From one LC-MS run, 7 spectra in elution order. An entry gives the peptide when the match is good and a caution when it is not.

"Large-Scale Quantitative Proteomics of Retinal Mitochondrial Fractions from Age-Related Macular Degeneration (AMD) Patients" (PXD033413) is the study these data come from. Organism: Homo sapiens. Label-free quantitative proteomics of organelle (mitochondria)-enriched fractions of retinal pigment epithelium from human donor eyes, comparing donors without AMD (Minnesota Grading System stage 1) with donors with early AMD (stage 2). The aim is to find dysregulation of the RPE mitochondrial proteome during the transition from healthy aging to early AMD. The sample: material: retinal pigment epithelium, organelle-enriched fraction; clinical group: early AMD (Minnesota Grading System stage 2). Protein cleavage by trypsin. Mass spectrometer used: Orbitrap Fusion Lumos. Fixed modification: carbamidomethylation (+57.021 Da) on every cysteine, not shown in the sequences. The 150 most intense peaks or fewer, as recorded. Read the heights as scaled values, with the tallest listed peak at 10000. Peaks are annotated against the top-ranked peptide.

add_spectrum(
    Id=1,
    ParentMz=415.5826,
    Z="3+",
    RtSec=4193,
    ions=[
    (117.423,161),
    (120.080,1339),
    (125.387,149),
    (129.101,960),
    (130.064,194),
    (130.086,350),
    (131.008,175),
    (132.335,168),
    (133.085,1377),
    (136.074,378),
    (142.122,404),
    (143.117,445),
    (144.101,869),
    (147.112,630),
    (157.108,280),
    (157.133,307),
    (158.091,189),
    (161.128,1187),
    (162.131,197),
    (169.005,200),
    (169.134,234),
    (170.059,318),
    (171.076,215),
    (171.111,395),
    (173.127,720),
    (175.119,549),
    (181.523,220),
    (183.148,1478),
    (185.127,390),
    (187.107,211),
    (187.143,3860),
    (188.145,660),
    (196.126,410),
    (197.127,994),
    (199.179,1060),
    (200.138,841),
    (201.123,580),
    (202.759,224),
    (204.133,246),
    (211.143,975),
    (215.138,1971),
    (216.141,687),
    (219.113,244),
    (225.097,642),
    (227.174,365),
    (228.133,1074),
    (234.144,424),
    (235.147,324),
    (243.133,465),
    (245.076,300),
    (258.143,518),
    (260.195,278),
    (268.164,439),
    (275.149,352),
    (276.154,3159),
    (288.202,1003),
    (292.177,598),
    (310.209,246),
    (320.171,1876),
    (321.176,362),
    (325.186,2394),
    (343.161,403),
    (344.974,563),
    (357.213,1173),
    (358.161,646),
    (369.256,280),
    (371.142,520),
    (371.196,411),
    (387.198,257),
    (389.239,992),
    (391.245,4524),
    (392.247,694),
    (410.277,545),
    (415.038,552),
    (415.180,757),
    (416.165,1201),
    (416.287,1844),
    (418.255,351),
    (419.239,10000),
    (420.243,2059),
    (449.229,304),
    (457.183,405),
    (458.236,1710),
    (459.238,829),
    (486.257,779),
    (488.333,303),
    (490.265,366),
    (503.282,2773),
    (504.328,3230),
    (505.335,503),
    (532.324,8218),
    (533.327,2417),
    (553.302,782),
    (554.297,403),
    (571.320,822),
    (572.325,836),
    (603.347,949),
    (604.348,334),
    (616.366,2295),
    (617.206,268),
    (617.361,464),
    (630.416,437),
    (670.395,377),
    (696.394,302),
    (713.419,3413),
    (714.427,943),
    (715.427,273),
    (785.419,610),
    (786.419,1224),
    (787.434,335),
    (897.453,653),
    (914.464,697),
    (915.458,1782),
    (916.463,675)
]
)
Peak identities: none made
Top candidate: no confident match

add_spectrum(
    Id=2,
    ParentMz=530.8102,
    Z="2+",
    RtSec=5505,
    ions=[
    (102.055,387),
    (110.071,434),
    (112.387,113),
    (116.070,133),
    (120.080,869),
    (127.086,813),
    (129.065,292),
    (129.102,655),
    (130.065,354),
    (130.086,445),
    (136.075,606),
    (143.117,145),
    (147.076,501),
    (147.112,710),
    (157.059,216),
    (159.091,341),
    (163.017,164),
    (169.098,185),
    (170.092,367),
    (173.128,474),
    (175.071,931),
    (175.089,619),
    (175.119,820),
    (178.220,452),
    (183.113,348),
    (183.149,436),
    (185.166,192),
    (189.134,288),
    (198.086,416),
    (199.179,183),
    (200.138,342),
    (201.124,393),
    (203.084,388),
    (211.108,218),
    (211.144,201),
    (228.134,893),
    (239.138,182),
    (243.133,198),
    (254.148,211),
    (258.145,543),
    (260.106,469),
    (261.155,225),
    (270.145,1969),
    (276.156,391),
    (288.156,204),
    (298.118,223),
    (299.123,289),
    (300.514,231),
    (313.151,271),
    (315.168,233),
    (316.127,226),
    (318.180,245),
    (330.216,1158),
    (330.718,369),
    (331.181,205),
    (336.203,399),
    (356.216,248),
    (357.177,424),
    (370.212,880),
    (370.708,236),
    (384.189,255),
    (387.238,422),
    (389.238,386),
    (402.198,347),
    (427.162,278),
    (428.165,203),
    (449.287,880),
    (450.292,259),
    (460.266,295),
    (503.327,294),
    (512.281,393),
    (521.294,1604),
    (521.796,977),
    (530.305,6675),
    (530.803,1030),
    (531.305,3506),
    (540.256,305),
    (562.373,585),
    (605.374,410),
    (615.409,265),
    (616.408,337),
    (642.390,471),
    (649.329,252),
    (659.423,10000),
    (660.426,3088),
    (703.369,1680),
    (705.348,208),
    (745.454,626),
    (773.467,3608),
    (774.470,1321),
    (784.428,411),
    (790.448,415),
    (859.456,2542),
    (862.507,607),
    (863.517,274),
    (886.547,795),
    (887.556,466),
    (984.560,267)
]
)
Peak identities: [(189.134, "y_1"), (336.203, "y_2"), (449.287, "y_3"), (562.373, "y_4"), (659.423, "y_5"), (330.216, "y_5(2+)"), (773.467, "y_6"), (387.238, "y_6(2+)"), (886.547, "y_7"), (175.071, "b_2"), (288.156, "b_3"), (402.198, "b_4"), (157.059, "b_2-H2O"), (270.145, "b_3-H2O"), (384.189, "b_4-H2O"), (147.076, "a_2"), (173.128, "internal SL-CO"), (183.113, "internal SL-H2O"), (183.149, "internal PI-CO"), (200.138, "internal LN-CO"), (201.124, "internal SL"), (211.144, "internal PI"), (228.134, "internal LN"), (315.168, "internal SLN"), (120.080, "imm(F)"), (330.718, "y_5(2+) M+1"), (450.292, "y_3 M+1"), (660.426, "y_5 M+1"), (774.470, "y_6 M+1"), (887.556, "y_7 M+1")]
Top candidate: SSLNPILFR(me) (85%); anything else (15%)

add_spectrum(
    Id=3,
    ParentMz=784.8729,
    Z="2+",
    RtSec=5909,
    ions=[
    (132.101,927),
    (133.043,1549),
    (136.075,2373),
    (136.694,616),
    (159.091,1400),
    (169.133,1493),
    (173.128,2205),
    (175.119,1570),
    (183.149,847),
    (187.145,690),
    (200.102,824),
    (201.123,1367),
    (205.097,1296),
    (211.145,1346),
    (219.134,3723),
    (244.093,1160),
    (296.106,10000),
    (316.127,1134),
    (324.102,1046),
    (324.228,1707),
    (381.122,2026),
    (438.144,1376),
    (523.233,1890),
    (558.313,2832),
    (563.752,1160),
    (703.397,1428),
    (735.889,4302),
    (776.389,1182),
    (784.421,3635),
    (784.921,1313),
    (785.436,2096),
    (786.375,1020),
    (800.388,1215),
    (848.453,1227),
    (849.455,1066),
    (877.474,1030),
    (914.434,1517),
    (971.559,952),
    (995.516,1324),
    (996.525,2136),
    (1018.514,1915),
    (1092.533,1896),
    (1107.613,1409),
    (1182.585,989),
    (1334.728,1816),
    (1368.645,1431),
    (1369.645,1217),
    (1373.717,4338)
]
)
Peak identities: [(132.101, "y_1"), (219.134, "y_2"), (703.397, "y_6"), (1018.514, "y_8"), (324.102, "b_2"), (381.122, "b_3"), (438.144, "b_4"), (201.123, "y_2-H2O"), (133.043, "a_1"), (296.106, "a_2"), (136.075, "imm(Y)"), (159.091, "imm(W)")]
Top candidate: CYGGLWEKDQLSI (99%)

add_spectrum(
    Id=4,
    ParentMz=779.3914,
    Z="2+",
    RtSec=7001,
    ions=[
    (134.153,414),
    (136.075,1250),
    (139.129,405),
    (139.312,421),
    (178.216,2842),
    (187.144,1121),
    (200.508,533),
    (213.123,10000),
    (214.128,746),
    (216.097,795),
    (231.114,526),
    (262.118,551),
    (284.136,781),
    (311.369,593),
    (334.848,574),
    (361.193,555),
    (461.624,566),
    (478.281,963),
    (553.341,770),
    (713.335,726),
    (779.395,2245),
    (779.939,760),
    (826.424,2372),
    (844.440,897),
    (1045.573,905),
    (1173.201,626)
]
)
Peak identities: [(213.123, "y_2"), (1045.573, "y_10"), (713.335, "b_8"), (826.424, "b_9"), (779.395, "prec(2+)"), (214.128, "y_2 M+1")]
Top candidate: GAAPESSLITFEAAPP (85%); anything else (15%)

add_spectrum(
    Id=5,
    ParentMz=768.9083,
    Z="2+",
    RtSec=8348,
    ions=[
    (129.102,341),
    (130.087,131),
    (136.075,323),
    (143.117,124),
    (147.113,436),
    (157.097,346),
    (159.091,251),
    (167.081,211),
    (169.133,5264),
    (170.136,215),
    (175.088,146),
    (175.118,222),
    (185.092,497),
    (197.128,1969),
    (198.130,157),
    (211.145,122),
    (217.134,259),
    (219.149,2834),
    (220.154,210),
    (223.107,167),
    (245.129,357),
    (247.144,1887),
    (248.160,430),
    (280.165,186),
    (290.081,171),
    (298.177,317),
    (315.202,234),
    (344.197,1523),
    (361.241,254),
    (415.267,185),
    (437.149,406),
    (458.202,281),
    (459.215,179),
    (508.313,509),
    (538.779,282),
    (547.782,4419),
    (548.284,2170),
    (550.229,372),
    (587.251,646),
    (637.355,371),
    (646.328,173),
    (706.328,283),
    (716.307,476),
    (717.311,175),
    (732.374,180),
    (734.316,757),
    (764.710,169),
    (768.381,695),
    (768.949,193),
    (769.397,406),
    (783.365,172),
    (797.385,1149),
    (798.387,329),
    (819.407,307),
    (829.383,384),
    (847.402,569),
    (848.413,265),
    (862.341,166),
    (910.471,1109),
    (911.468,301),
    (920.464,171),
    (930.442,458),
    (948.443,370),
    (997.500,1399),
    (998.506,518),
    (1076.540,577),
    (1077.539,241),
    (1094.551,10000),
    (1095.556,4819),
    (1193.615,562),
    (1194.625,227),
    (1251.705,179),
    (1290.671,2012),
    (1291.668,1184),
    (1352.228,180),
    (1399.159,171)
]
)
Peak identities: [(147.113, "y_1"), (248.160, "y_2"), (361.241, "y_3"), (508.313, "y_4"), (637.355, "y_5"), (797.385, "y_6"), (910.471, "y_7"), (997.500, "y_8"), (1094.551, "y_9"), (547.782, "y_9(2+)"), (1193.615, "y_10"), (1290.671, "y_11"), (247.144, "b_2"), (344.197, "b_3"), (129.102, "y_1-H2O"), (130.087, "y_1-NH3"), (1076.540, "y_9-H2O"), (538.779, "y_9-H2O(2+)"), (219.149, "a_2"), (157.097, "internal PS-CO"), (167.081, "internal PS-H2O"), (169.133, "internal PV-CO"), (185.092, "internal PS"), (197.128, "internal PV"), (217.134, "internal FP-CO"), (245.129, "internal FP"), (280.165, "internal PSI-H2O"), (290.081, "internal CE"), (298.177, "internal PSI"), (437.149, "internal CEF"), (458.202, "internal PSIC"), (550.229, "internal ICEF"), (587.251, "internal PSICE"), (734.316, "internal PSICEF"), (170.136, "internal PV-CO M+1"), (198.130, "internal PV M+1"), (220.154, "a_2 M+1"), (548.284, "y_9(2+) M+1"), (798.387, "y_6 M+1"), (911.468, "y_7 M+1"), (998.506, "y_8 M+1"), (1077.539, "y_9-H2O M+1"), (1095.556, "y_9 M+1"), (1194.625, "y_10 M+1"), (1291.668, "y_11 M+1")]
Top candidate: VFPVPSICEFLTK (99%)

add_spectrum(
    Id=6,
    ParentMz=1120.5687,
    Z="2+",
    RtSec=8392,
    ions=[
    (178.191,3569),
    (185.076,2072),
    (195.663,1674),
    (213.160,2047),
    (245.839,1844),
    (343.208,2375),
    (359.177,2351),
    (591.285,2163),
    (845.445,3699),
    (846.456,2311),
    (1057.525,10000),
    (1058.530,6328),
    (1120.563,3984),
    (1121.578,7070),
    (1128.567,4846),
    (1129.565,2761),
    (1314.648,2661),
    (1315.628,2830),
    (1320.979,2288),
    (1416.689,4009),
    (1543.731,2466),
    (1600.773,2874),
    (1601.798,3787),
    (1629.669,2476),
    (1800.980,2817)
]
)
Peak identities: [(845.445, "y_6"), (1057.525, "y_8"), (1128.567, "y_9"), (1314.648, "y_10"), (1543.731, "y_12"), (1600.773, "y_13"), (213.160, "b_2"), (1120.563, "prec(2+)"), (1058.530, "y_8 M+1"), (1129.565, "y_9 M+1")]
Top candidate: LVEGLQGQTWAPDWVE(me)ELR (15%); LVEGLQGQTWAPDWVEE(me)LR (15%); LVEGLQGQTWAPDWVEELR(me) (5%); anything else (65%)
Too few site-determining ions to place the modification firmly.

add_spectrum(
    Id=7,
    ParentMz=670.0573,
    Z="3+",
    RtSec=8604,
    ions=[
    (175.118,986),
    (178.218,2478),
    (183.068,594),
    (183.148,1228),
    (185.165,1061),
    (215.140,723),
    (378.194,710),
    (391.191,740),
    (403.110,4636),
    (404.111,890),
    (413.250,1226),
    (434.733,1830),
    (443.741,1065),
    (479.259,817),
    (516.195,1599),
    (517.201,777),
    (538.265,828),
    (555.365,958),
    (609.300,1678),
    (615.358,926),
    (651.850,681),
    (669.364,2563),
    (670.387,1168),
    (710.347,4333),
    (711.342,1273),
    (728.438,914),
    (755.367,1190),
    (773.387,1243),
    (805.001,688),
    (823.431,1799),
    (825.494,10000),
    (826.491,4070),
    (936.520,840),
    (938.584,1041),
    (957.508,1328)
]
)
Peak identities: [(175.118, "y_1"), (615.358, "y_5"), (728.438, "y_6"), (825.494, "y_7"), (413.250, "y_7(2+)"), (938.584, "y_8"), (773.387, "b_8"), (957.508, "b_10"), (826.491, "y_7 M+1")]
Top candidate: TM(ox)GPIGVTLALLPLLQQAR (85%); anything else (15%)